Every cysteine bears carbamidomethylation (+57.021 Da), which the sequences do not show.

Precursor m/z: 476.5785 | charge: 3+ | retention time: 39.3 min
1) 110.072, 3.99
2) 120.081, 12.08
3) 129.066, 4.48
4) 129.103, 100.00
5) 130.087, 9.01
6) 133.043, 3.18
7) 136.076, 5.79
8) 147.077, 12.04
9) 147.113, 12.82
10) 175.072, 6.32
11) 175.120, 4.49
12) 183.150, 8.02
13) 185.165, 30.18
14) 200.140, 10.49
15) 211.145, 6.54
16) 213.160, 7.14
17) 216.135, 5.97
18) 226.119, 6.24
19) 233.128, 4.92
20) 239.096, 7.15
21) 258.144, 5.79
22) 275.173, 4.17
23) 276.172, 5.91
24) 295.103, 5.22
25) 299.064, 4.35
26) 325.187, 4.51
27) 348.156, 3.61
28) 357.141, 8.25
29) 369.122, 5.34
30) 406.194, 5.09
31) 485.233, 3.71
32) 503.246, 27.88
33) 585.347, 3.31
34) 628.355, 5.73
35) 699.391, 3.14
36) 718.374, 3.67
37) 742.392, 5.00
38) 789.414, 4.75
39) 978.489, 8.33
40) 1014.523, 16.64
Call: SSFKPYSKPGSDK, 0.99
Modifications: none
Elemental formula: C64H98N16O21
Calculated monoisotopic mass: 1426.7092 Da
Intensity explained: 55%
Bond coverage: 6 of 12
Protein match: Zinc finger protein 503 (ZNF503, Q96F45)
Residues: 173-185
Neutral mass: 1426.714 Da
Labelled peaks: 120.081 (Imm-F), 129.103 (y1-H2O+), 130.087 (y1-NH3+), 136.076 (Imm-Y), 147.077 (a2+), 147.113 (y1+), 175.072 (b2+), 348.156 (internal PYS), 357.141 (internal PGSD), 406.194 (y4+), 485.233 (y5-H2O+), 503.246 (y5+), 718.374 (y7+), 978.489 (y9+)

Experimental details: Organism: Homo sapiens. Sample conditions: strain: HEK293T; material: cells; method: Q Exactive, data-dependent MS/MS. The protease here was trypsin. Ion dissociation was performed by HCD.